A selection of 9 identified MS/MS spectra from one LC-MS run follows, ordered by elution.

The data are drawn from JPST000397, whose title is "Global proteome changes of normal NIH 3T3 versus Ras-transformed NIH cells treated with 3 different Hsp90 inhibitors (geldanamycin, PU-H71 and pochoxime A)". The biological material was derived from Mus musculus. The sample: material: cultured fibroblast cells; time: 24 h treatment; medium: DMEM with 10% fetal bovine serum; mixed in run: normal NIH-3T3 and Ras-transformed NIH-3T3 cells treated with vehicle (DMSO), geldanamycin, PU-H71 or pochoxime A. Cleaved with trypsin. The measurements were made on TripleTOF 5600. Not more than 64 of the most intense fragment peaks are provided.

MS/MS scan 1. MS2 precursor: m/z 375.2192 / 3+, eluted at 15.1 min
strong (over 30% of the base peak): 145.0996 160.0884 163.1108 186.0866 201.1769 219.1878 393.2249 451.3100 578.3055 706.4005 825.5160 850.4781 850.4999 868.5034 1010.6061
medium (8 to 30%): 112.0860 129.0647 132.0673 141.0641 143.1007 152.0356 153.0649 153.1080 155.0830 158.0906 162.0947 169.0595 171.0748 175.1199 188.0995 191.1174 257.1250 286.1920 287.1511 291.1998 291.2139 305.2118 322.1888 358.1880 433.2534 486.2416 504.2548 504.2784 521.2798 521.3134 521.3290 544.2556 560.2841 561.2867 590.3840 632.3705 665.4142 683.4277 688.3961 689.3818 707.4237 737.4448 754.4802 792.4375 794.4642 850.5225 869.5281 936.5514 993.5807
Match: (+42.01)-AGQAFRK(+304.21) [0.99]
Mods: acetylation on the N-terminus and an iTRAQ 8-plex tag on K7; Share of listed intensity explained: 12%; Bond coverage: 4 of 6
Peak labels: 451.31 -> y1; 825.52 -> y4; 590.38 -> y2-NH3; 936.55 -> y5-NH3; 153.06 -> b2-H2O; 112.09 -> imm. R-NH3; 171.07 -> b2; 754.48 -> y3; 305.21 -> whole tag

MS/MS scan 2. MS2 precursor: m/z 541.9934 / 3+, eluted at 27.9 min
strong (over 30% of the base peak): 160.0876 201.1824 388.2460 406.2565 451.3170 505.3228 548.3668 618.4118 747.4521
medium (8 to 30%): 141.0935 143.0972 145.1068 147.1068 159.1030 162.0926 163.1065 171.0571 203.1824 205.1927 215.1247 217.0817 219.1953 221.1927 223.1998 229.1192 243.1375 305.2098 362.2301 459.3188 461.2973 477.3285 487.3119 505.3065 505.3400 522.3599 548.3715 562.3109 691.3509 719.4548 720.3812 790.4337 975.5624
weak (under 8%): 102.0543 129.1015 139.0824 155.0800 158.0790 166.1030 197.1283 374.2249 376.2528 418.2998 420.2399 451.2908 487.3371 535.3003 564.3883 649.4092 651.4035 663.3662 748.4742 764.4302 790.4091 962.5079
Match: (+304.21)-TVLEIDTPK(+304.21) [0.99]
Mods: an iTRAQ 8-plex tag on the N-terminus and an iTRAQ 8-plex tag on K9; Share of listed intensity explained: 38%; Bond coverage: 7 of 8; Protein: Collagen alpha-1(V) chain (Col5a1, O88207)
Peak labels: 747.45 -> b4; 451.32 -> y1; 505.32 -> b2; 618.41 -> b3; 406.26 -> b1; 487.31 -> b2-H2O; 305.21 -> whole tag; 548.37 -> y2; 975.56 -> b6; 477.33 -> a2; 719.45 -> a4; 102.05 -> imm. E; 649.41 -> y3

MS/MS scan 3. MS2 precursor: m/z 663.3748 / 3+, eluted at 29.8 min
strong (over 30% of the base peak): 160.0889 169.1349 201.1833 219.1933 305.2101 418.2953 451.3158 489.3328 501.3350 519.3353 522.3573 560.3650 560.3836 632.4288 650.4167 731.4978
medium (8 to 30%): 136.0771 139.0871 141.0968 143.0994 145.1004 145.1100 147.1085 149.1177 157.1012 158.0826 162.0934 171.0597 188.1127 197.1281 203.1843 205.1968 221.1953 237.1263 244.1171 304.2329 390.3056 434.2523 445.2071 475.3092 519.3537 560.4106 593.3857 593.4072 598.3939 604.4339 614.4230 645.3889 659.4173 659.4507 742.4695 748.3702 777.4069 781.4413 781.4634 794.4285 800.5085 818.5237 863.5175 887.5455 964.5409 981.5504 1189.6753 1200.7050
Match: (+304.21)-ITLVSSGSGTMGAAK(+304.21) [0.99]
Mods: an iTRAQ 8-plex tag on the N-terminus and an iTRAQ 8-plex tag on K15; Share of listed intensity explained: 42%; Bond coverage: 10 of 14; Protein: Flotillin-1 (Flot1, O08917)
Peak labels: 418.30 -> b1; 451.32 -> y1; 632.43 -> b3; 650.42 -> y4; 522.36 -> y2; 731.50 -> b4; 501.34 -> b2-H2O; 305.21 -> whole tag; 519.34 -> b2; 614.42 -> b3-H2O; 1189.68 -> b10-H2O; 818.52 -> b5; 887.55 -> b6-H2O; 593.39 -> y3; 781.46 -> y5; 604.43 -> a3; 777.41 -> y14-NH3(2+); 390.31 -> a1; 800.51 -> b5-H2O

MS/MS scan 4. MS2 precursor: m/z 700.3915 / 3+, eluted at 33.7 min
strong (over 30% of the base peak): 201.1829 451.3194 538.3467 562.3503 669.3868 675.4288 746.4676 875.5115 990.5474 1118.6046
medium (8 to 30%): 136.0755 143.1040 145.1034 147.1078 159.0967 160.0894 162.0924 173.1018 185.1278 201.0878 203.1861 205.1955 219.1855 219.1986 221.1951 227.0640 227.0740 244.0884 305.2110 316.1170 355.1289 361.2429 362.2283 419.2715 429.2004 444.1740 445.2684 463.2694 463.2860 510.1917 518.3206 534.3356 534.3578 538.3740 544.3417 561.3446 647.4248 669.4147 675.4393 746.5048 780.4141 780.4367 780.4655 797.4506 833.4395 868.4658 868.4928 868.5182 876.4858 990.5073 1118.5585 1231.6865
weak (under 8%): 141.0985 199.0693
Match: (+304.21)-GTVLAEDQLAQMSK(+304.21) [0.99]
Mods: an iTRAQ 8-plex tag on the N-terminus and an iTRAQ 8-plex tag on K14; Share of listed intensity explained: 55%; Bond coverage: 13 of 13; Protein: Vacuolar-sorting protein SNF8 (Snf8, Q9CZ28)
Peak labels: 562.35 -> b3; 746.47 -> b5; 538.35 -> y2; 1118.60 -> b8; 669.39 -> y3; 875.51 -> b6; 990.55 -> b7; 451.32 -> y1; 463.29 -> b2; 544.34 -> b3-H2O; 797.45 -> y4; 868.49 -> y5; 201.09 -> AE internal; 780.41 -> y4-NH3; 362.23 -> b1; 445.27 -> b2-H2O; 534.36 -> a3; 675.44 -> b4; 1231.69 -> b9; 305.21 -> whole tag; 316.12 -> AED internal; 444.17 -> AEDQ internal; 429.20 -> LAED internal; 185.13 -> LA internal

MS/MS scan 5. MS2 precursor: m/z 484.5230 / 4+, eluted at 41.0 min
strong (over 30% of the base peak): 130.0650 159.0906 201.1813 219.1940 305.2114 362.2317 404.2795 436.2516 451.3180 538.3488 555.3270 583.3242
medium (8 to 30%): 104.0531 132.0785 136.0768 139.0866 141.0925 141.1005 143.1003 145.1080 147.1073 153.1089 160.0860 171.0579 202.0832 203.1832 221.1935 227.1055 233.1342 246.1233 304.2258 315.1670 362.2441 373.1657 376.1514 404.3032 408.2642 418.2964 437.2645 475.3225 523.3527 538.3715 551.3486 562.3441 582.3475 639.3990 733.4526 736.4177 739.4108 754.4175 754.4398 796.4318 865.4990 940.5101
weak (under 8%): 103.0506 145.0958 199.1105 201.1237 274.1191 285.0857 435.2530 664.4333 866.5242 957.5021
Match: (+304.21)-VFISNIPYDMK(+304.21) [0.99]
Mods: an iTRAQ 8-plex tag on the N-terminus and an iTRAQ 8-plex tag on K11; Share of listed intensity explained: 19%; Bond coverage: 6 of 10; Protein: Myelin expression factor 2 (Myef2, Q8C854)
Peak labels: 451.32 -> y1; 305.21 -> whole tag; 404.28 -> b1; 136.08 -> imm. Y; 551.35 -> b2; 104.05 -> imm. M; 523.35 -> a2; 733.45 -> b4-H2O; 865.50 -> b5; 664.43 -> b3; 957.50 -> y5

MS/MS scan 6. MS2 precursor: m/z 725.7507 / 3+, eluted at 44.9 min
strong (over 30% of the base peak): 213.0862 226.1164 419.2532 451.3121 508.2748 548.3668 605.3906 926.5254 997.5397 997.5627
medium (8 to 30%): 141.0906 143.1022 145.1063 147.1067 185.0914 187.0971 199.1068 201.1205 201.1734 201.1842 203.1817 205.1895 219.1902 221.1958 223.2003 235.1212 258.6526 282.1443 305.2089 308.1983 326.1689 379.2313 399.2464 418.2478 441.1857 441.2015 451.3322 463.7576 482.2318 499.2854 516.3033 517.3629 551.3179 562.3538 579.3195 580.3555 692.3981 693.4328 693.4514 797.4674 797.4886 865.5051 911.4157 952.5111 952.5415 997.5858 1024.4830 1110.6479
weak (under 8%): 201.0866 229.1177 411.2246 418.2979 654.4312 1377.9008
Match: (+304.21)-NPPLAEALLSGDLEK(+304.21) [0.99]
Mods: an iTRAQ 8-plex tag on the N-terminus and an iTRAQ 8-plex tag on K15; Share of listed intensity explained: 36%; Bond coverage: 11 of 14; Protein: Protein DDI1 homolog 2 (Ddi2, A2ADY9)
Peak labels: 419.25 -> b1; 451.31 -> y1; 926.53 -> b6; 997.56 -> b7; 508.27 -> PPLAE internal; 580.36 -> y2; 865.51 -> y5; 1110.65 -> b8; 952.51 -> y6; 797.49 -> b5; 379.23 -> PPLA internal; 693.45 -> y3; 499.29 -> b2-NH3; 562.35 -> y2-H2O; 516.30 -> b2; 308.20 -> PPL internal; 411.22 -> PLAE internal

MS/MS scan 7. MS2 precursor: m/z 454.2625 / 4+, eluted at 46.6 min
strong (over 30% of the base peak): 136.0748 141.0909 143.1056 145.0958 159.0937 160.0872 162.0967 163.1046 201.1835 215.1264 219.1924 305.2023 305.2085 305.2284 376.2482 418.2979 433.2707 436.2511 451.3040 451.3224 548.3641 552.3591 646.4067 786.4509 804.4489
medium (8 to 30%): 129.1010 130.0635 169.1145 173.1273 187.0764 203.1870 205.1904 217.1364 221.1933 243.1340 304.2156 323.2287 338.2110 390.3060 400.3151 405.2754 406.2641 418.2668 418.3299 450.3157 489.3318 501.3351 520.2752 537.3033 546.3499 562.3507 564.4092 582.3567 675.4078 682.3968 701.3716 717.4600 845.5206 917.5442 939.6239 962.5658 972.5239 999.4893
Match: (+304.21)-QLEELLSDMK(+304.21) [0.98]
Mods: an iTRAQ 8-plex tag on the N-terminus and an iTRAQ 8-plex tag on K10; Share of listed intensity explained: 15%; Bond coverage: 6 of 9
Peak labels: 433.27 -> b1; 451.32 -> y1; 804.45 -> b4; 582.36 -> y2; 546.35 -> b2; 405.28 -> a1; 675.41 -> b3

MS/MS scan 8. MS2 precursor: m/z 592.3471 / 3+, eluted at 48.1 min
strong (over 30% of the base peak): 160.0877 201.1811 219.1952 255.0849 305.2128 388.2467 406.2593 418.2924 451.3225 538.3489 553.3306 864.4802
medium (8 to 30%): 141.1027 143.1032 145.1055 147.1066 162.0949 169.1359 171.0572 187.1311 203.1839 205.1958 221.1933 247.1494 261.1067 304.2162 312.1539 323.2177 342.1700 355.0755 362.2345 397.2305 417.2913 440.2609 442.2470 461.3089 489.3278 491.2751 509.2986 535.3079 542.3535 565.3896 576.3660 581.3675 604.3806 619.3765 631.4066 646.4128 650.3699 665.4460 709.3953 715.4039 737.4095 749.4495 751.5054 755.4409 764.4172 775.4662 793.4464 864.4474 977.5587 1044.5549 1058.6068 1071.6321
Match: (+304.21)-TFPVDILFSK(+304.21) [0.90]
Mods: an iTRAQ 8-plex tag on the N-terminus and an iTRAQ 8-plex tag on K10; Share of listed intensity explained: 31%; Bond coverage: 8 of 9
Peak labels: 864.48 -> b5; 553.33 -> b2; 451.32 -> y1; 538.35 -> y2; 406.26 -> b1; 305.21 -> whole tag; 312.15 -> PVD internal; 977.56 -> b6; 749.45 -> b4; 650.37 -> b3; 535.31 -> b2-H2O

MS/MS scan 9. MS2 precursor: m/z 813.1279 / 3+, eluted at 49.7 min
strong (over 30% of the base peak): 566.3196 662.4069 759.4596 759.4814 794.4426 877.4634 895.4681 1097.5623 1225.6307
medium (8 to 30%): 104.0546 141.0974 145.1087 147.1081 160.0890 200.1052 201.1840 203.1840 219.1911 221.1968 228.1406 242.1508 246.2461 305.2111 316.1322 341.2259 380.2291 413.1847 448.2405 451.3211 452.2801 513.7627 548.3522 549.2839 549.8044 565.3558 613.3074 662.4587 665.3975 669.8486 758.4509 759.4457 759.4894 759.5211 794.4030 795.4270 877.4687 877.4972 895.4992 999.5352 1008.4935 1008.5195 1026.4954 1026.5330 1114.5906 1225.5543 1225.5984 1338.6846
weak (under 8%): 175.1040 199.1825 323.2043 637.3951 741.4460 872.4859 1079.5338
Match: (+304.21)-FNVETMAQLLNIPPNK(+304.21) [0.99]
Mods: an iTRAQ 8-plex tag on the N-terminus and an iTRAQ 8-plex tag on K16; Share of listed intensity explained: 47%; Bond coverage: 13 of 15; Protein: Liprin-beta-1 (Ppfibp1, Q8C8U0)
Peak labels: 759.46 -> y4; 1225.63 -> b8; 895.47 -> b5; 1097.56 -> b7; 662.41 -> y3; 566.32 -> b2; 794.44 -> b4; 452.28 -> b1; 665.40 -> b3; 1026.53 -> b6; 877.47 -> b5-H2O; 451.32 -> y1; 104.05 -> imm. M; 305.21 -> whole tag; 565.36 -> y2; 1008.52 -> b6-H2O; 1338.68 -> b9; 242.15 -> QL internal; 637.40 -> a3; 1079.53 -> b7-H2O